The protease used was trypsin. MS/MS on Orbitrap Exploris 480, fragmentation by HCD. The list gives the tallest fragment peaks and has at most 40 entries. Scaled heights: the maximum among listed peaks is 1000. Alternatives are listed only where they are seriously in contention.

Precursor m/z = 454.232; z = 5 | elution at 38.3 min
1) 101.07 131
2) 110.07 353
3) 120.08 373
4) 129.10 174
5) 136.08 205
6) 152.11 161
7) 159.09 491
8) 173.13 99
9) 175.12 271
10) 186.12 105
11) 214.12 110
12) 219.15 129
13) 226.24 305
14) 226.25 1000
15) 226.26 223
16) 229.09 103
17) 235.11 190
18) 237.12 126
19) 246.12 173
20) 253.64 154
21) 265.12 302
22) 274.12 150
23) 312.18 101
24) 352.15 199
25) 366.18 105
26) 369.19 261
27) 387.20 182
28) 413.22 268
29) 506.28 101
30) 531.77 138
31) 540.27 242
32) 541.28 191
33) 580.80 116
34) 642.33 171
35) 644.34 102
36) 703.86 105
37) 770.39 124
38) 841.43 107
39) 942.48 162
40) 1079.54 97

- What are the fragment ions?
  175.12 (y1 +R), 312.18 (y2 +H), 413.22 (y3 +T), 541.28 (y4 +Q), 642.33 (y5 +T), 770.39 (y6 +Q), 841.43 (y7 +A), 942.48 (y8 +T), 1079.54 (y9 +H), 540.27 (y9²⁺), 703.86 (y12²⁺ +VEV), 387.20 (b3 +ISW), 580.80 (y10-H2O²⁺), 369.19 (b3-H2O), 173.13 (a2), 186.12 (internal-VN-CO), 214.12 (internal-VN), 229.09 (internal-NN), 246.12 (internal-SW-CO), 274.12 (internal-SW), 366.18 (internal-EVH), 101.07 (immonium Q), 110.07 (immonium H), 120.08 (immonium F), 159.09 (immonium W)

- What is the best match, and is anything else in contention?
  ISWFVNNVEVHTAQTQTHR (prob. 99%)

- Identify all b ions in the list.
  b3.

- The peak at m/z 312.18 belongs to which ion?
  The peak at m/z 312.18 belongs to y2, i.e. the last 2 residues (HR), charge 1+.